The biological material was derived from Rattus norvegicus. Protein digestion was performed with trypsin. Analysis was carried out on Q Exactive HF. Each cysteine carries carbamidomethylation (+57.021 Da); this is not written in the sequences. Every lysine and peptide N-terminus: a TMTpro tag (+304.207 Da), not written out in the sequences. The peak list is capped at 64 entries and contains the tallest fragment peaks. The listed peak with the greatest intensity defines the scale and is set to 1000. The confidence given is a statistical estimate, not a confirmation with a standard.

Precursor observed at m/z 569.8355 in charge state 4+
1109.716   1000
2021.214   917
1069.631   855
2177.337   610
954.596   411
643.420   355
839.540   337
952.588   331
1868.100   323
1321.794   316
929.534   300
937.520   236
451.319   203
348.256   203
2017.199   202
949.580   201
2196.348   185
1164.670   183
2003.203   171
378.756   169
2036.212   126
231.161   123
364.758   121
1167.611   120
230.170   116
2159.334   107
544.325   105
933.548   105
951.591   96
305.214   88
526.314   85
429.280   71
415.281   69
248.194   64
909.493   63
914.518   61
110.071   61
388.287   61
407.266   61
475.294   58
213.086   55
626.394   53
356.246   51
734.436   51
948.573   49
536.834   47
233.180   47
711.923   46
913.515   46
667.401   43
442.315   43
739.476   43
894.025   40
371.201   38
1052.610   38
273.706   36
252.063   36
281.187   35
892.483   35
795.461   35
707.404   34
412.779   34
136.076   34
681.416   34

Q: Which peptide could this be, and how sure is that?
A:
- RLS(ph)LTPDPEKK (near certain)

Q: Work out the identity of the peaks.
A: b1^2+ at 231.161, cleaved tag at 305.214, b3^2+ at 371.201, b4-98^2+ at 378.756, b5-98^2+ at 429.280, y2^2+ at 442.315, y1 at 451.319, b3-98 at 643.420, y7^2+ at 711.923, b10^2+ at 913.515, b5-18 at 937.520, b6-98 at 954.596, b7-98 at 1069.631, y4 at 1109.716, b7 at 1167.611, y6 at 1321.794

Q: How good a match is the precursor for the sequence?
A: +0.3 ppm, based on a calculated m/z of 569.8353.

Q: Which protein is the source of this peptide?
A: peptidylprolyl isomerase (Fkbp15, A0A8I6A7U0), residues 1092 to 1102.

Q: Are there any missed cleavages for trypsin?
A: missed=2; after R1 and K10.

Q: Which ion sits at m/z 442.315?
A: m/z 442.315 = y2^2+; the last 2 residues (KK), charge 2+.